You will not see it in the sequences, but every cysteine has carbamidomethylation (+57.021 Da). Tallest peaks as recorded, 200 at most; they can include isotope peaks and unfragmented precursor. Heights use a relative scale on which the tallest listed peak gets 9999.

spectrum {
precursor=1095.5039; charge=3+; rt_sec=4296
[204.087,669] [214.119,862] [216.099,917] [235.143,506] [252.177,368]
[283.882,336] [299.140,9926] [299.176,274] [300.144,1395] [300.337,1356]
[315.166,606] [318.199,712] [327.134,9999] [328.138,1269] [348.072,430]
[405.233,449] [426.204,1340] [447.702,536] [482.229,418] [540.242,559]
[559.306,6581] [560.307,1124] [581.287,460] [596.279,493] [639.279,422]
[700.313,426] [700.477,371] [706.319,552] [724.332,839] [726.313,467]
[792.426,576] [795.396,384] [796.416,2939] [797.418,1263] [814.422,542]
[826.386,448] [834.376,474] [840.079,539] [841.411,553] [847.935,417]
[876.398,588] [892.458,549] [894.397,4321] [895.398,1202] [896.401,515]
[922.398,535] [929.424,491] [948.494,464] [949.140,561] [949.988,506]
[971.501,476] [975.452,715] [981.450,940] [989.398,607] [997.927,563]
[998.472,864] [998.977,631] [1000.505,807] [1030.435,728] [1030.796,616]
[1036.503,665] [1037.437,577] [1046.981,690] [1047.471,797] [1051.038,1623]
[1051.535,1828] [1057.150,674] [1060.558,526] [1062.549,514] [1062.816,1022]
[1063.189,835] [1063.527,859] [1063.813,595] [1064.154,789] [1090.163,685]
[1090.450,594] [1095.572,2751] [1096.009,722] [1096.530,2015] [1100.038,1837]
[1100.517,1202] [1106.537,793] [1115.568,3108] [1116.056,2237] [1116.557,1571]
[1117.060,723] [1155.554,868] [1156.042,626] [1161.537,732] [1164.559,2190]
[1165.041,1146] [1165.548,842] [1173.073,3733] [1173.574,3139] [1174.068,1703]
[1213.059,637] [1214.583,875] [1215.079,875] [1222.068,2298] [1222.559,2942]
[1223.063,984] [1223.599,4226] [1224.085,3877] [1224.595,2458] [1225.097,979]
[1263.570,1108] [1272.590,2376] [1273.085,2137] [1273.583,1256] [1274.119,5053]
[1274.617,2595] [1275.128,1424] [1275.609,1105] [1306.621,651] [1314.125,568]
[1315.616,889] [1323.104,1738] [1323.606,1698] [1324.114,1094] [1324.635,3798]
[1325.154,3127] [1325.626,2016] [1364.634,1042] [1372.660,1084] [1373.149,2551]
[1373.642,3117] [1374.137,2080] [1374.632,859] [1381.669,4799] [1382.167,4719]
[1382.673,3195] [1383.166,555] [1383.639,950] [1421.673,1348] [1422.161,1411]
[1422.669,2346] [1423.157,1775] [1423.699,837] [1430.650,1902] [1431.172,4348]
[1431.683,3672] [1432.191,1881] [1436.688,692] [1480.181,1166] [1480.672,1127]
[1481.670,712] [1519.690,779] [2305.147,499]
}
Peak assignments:
- 318.199: y2
- 405.233: y3
- 559.306: y5
- 726.313: y6
- 894.397: y8
- 447.702: y8^2
- 1161.537: y11
- 581.287: y11^2
- 1519.690: y15
- 841.411: y16^2
- 1100.038: y20^2
- 1164.559: y21^2
- 1373.149: y25^2
- 327.134: b2
- 426.204: b3
- 540.242: b4
- 975.452: b16^2
- 796.416: y8-98
- 876.398: y8-18
- 792.426: y16-98^2
- 949.988: y18-98^2
- 1000.505: y19-98^2
- 1051.038: y20-98^2
- 1115.568: y21-98^2
- 1155.554: y21-18^2
- 1213.059: y22-17^2
- 1263.570: y23-17^2
- 1314.125: y24-17^2
- 1364.634: y25-17^2
- 1421.673: y26-17^2
- 724.332: b6-18
- 299.140: a2
- 214.119: int. VN
- 216.099: int. NT
- 315.166: int. VNT
- 300.144: a2 isotope
- 328.138: b2 isotope
- 560.307: y5 isotope
- 797.418: y8-98 isotope
- 895.398: y8 isotope
- 896.401: y8 2nd isotope
- 1051.535: y20-98^2 isotope
- 1373.642: y25^2 isotope
- 1374.137: y25^2 2nd isotope
- 1374.632: y25^2 3rd isotope
Suggested sequence: YYVNTTTNETTWER[+6.0201]PSSSPGIPAS[+79.9663]PGSHR[+6.0201], probability 99%
Mods: a heavy SILAC label on R14, phosphorylation on S24 and a heavy SILAC label on R29 | Elemental formula: C126[13C]12H207N40O51P | Theoretical neutral mass: 3283.4974 Da | Precursor error: -2.3 ppm | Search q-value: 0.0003 | Protein: Growth arrest-specific protein 7 (GAS7, O60861) | Position in protein: 94-122 | Protein's organism: Homo sapiens | Neutral mass: 3283.490 Da | Order not shown by the fragments: T5-N8, T10-E13, P15-S16, P19-I21, P22-A23, P25-G26, H28-R29

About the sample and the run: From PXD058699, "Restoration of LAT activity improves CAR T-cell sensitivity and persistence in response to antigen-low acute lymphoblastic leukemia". This one is from Homo sapiens. The sample: strain: Jurkat (CD22BBz CAR clone) co-incubated with NALM6; material: cells; time: 15 min co-incubation; extract: phosphopeptides (TiO2 and Fe-NTA enrichment); fraction: high pH fraction 6. For digestion, trypsin was used. Instrument: Q Exactive HF-X (fragmentation by HCD).